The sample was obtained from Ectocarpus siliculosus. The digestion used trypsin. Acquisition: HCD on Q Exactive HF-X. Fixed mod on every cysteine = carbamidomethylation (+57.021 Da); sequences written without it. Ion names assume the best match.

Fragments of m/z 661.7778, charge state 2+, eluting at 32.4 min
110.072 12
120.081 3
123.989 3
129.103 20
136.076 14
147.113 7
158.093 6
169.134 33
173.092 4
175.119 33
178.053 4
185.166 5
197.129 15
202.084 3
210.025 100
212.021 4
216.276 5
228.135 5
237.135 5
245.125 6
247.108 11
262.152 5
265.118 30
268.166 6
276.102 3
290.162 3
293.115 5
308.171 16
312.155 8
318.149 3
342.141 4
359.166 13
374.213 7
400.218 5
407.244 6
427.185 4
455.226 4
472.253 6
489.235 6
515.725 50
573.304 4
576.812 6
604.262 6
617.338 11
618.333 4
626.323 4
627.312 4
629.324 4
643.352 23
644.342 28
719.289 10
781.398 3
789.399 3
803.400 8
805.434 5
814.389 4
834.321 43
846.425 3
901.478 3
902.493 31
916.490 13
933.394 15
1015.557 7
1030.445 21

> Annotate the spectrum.
imm. Y at 136.076, y1-NH3 at 158.093, y1 at 175.119, a2 at 265.118, b2 at 293.115, internal PVD at 312.155, y3 at 374.213, internal PVDD at 427.185, b4 at 489.235, y9 2+ at 515.725, b5 at 604.262, b6 at 719.289, b7 at 834.321, y8 at 933.394, y9 at 1030.445

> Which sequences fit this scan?
EYPVDDDDAQR
Probability: 0.99
Alternatives: none close

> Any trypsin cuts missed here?
None.

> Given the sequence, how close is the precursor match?
The error is -0.9 ppm relative to the theoretical m/z of 661.7784.